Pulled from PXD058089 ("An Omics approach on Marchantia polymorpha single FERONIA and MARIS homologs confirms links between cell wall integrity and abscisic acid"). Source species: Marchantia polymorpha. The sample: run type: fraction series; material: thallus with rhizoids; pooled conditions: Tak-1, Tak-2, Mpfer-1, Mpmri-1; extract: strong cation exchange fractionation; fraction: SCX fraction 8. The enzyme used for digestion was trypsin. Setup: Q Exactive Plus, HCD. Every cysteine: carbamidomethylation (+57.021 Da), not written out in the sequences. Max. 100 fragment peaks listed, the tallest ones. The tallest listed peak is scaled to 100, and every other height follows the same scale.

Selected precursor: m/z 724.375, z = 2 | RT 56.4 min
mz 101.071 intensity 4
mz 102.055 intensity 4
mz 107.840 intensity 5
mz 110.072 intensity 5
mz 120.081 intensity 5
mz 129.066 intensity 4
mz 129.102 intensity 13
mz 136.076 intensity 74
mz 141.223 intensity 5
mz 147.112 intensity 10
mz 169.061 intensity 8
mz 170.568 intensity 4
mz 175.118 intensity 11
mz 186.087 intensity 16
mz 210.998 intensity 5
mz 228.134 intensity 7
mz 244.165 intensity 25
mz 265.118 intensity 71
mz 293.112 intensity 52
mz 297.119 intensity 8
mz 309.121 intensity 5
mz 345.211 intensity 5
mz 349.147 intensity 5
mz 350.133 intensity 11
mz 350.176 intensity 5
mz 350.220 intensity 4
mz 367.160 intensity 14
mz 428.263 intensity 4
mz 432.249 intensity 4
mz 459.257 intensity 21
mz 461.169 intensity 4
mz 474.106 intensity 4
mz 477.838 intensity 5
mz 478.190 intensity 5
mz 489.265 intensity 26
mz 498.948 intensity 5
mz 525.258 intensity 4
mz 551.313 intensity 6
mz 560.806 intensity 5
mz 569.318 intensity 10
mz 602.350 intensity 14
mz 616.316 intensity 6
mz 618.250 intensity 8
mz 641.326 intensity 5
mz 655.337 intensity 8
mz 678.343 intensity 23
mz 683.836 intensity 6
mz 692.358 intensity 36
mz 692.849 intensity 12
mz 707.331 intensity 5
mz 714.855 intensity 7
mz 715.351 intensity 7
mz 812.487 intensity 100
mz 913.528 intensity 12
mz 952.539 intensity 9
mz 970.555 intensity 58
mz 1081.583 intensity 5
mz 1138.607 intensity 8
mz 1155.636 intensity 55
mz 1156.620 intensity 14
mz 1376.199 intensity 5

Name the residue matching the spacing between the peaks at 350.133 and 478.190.
The interval measures 128.057 and matches glutamine (Q), residue mass 128.059.

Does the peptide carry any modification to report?
No, none to report.

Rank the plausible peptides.
YEGQGTPLLGSTPK (99%)

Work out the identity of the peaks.
101.071  imm(Q)
102.055  imm(E)
129.102  y1-H2O
136.076  imm(Y)
147.112  y1
186.087  int GQ
244.165  y2
265.118  a2
293.112  b2
345.211  y3
350.133  b3
432.249  y4
461.169  b4-NH3
478.190  b4
489.265  y5
569.318  y12-H2O(2+)
602.350  y6
618.250  b6-H2O
812.487  y8
913.528  y9
952.539  y10-H2O
970.555  y10
1081.583  y11-NH3
1138.607  y12-NH3
1155.636  y12

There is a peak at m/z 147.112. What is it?
m/z 147.112 = y1; the last residue (K), charge 1+.

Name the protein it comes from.
glutathione transferase (AXG93_2587s1640, A0A176WQR5), residues 276 to 289 (shared; other genes: 1).